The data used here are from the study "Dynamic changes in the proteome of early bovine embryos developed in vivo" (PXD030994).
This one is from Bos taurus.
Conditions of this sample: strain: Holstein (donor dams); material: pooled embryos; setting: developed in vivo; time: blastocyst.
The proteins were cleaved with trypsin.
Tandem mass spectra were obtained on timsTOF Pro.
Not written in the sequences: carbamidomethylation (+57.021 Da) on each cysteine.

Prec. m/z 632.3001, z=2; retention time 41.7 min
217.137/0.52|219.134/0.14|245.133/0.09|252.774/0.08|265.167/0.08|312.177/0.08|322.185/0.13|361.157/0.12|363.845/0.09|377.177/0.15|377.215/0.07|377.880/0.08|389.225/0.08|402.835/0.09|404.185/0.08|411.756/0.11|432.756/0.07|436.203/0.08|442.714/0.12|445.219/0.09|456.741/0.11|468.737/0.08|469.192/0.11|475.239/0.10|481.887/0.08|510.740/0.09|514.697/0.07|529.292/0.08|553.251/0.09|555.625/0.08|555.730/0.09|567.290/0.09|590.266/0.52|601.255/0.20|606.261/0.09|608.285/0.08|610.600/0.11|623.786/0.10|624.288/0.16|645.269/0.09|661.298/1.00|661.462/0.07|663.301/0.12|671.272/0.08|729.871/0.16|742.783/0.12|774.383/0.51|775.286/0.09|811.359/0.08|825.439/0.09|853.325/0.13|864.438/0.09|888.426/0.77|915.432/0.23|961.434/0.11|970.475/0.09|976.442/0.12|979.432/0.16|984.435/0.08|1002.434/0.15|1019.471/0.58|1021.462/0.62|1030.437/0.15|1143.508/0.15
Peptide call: MIMNLADYHR
Conf.: 0.99
Modified residues: none | Precursor error: -3.4 ppm | Bonds covered: 7 of 9 | Protein: KH domain containing 3 like, subcortical maternal complex member (KHDC3L, E1BPE9) | Location: 200-209 | Precursor neutral mass: 1262.586 Da | Order taken from the database: M1-I2, H9-R10
Identified fragments:
217.14  a2
245.13  b2
312.18  y2
436.20  y7-NH3(2+)
475.24  y3
590.27  y4
623.79  parent-NH3(2+)
661.30  y5
774.38  y6
888.43  y7
1002.43  y8-NH3
1019.47  y8